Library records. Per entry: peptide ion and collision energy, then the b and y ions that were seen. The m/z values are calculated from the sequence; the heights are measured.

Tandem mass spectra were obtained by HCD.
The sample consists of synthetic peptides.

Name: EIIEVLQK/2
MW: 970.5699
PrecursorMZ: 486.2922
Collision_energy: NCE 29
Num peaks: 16
147.113 16 y1
243.134 60 b2
244.166 1 y4++
275.171 23 y2
308.687 1 y5++
356.218 6 b3
365.229 32 y6++
388.255 45 y3
421.771 1 y7++
485.261 2 b4
487.324 63 y4
584.329 2 b5
616.366 100 y5
697.413 1 b6
729.451 82 y6
842.535 1 y7

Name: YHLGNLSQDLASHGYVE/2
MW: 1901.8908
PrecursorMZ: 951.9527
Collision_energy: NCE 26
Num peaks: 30
247.129 4 y2
301.130 100 b2
414.214 47 b3
467.214 3 y4
471.235 5 b4
585.278 11 b5
604.273 15 y5
691.305 17 y6
698.362 17 b6
718.849 12 b13++
747.360 78 b14++
762.342 9 y7
785.394 4 b7
828.892 73 b15++
870.421 30 y16++
875.426 15 y8
878.426 75 b16++
913.453 5 b8
990.453 10 y9
1028.480 13 b9
1118.511 6 y10
1141.564 14 b10
1205.543 21 y11
1212.601 19 b11
1299.633 10 b12
1318.627 9 y12
1432.670 8 y13
1436.692 7 b13
1489.692 40 y14
1602.776 48 y15

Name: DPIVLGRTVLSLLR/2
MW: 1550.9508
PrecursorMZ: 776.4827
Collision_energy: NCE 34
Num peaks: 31
175.119 5 y1
213.087 1 b2
288.203 1 y2
326.171 3 b3
401.287 1 y3
425.239 2 b4
426.751 1 b8++
476.285 1 b9++
479.314 1 y8++
488.319 1 y4
507.825 1 y9++
532.827 1 b10++
538.324 1 b5
564.367 1 y10++
576.343 1 b11++
595.345 1 b6
601.403 1 y5
613.901 1 y11++
670.443 1 y12++
700.472 1 y6
718.969 100 y13++
751.446 1 b7
801.519 1 y7
852.494 1 b8
951.562 1 b9
1014.642 1 y9
1064.646 1 b10
1127.726 1 y10
1151.678 1 b11
1264.762 1 b12
1377.846 1 b13